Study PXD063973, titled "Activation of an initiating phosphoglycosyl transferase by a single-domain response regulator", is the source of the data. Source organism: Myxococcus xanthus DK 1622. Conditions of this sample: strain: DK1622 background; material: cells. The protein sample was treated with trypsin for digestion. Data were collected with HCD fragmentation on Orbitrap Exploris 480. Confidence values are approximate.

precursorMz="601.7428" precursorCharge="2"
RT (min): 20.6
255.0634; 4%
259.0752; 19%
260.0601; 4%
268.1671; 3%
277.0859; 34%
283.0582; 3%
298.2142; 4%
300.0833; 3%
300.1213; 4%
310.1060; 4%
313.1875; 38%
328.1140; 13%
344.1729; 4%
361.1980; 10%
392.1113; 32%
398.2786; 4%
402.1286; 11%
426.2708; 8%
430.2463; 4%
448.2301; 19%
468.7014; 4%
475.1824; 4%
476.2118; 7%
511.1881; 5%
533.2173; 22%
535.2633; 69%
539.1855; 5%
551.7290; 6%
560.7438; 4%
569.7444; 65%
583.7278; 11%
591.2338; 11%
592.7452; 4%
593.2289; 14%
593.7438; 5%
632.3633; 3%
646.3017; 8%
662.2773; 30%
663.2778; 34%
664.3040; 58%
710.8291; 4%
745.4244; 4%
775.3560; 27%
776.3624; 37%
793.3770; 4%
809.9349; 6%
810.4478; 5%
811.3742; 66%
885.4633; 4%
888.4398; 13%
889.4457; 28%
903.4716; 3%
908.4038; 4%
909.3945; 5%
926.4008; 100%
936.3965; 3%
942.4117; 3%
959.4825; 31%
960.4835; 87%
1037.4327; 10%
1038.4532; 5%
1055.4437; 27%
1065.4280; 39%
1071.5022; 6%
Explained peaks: {"y7+": 926.4008, "y4+": 535.2633, "y6+": 811.3742, "prec-CH4SO++": 569.7444, "y5+": 664.3040, "b2+": 277.0859, "b3+": 392.1113, "y8+": 1055.4437, "b2-H2O+": 259.0752, "y3+": 448.2301, "prec-NH3++": 593.2289, "b3-CH4SO+": 328.1140, "y2+": 361.1980, "y8-H2O+": 1037.4327, "a4+": 511.1881, "b4+": 539.1855, "y2-NH3+": 344.1729, "b4-CH4SO+": 475.1824}
Putative peptide: M[Oxidation]EDFESSWR (99%)
Theoretical neutral mass: 1201.4710 Da | Mass error: +0.0 ppm | Share of listed intensity explained: 49% | Protein match: Propionyl-CoA carboxylase, alpha subunit (pccA, Q1DDA2) | Position in protein: 176-184 | Observed mass: 1201.471 Da | Residues whose order the peaks leave open: W8-R9
Probably mixed in: LQALLADEDGR/2 at m/z 600.81, with b3+ 313.1875, b4+ 426.2708, y4+ 476.2118, y5+ 591.2338, y6+ 662.2773, y7+ 775.3560, y8+ 888.4398, y9+ 959.4825